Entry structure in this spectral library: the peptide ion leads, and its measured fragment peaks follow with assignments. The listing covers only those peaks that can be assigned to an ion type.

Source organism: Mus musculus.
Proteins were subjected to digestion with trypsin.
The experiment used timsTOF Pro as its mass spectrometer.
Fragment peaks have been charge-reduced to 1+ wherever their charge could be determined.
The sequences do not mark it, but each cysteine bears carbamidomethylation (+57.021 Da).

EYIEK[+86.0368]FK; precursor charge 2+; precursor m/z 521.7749
[
- 265.119[897] = a2
- 294.186[522] = y2
- 366.721[174] = y5-H2O^2
- 375.721[742] = y5^2
- 388.184[417] = b3-H2O
- 508.311[2421] = y3
- 619.346[1980] = y4-H2O
- 637.357[10000] = y4
- 731.359[789] = b5-H2O
- 750.438[6362] = y5
- 878.446[392] = b6-H2O
- 913.517[225] = y6
- 914.526[245] = y6+i
]
Reliability: 0.85